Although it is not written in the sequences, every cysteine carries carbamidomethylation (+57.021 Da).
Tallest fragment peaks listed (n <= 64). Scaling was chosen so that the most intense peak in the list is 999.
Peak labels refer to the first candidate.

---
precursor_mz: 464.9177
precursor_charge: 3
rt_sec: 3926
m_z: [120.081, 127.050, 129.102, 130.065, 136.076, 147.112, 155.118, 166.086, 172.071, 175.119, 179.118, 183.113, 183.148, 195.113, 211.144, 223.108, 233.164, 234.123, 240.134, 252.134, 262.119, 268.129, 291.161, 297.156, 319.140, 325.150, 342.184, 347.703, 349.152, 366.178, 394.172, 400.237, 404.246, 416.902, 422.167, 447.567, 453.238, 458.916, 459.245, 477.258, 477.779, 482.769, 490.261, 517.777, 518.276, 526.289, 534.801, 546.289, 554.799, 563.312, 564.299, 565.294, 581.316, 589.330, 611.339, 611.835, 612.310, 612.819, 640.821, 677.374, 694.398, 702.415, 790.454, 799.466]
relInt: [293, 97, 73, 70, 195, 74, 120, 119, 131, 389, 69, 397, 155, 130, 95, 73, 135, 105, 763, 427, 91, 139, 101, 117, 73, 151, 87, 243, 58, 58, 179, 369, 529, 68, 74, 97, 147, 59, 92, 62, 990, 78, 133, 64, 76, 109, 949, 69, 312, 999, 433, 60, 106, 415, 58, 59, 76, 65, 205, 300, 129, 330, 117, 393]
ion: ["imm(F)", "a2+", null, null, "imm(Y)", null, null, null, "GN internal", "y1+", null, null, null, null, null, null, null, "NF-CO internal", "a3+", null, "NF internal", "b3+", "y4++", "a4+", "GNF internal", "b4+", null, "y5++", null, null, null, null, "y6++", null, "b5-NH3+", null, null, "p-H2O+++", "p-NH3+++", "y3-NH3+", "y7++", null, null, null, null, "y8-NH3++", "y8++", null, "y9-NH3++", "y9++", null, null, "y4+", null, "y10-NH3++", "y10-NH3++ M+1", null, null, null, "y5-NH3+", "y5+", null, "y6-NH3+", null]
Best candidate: GD[-18.0106]IGNFLLSYRR [85%]
PTMs: dehydration on D2 | Mass error: +0.2 ppm | Explained intensity: 59% | Backbone bonds with an ion: 7 of 11 | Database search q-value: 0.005 | Protein: Saxitoxin and tetrodotoxin-binding protein 1 (A0A8C4IPC3) | Protein positions: 142-153 | Measured neutral mass: 1391.731 Da | Order taken from the database: G1-I3, S9-R11

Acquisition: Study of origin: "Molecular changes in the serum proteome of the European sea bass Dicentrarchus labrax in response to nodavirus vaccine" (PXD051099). Source species: Dicentrarchus labrax. The study characterises the serum proteome of European sea bass by shotgun proteomics and compares serum from fish vaccinated against red-spotted grouper nervous necrosis nodavirus (RGNNV) with serum from unvaccinated fish. Sample details: material: blood serum. The peptides come from proteins digested with trypsin. Source instrument: Orbitrap Exploris 480.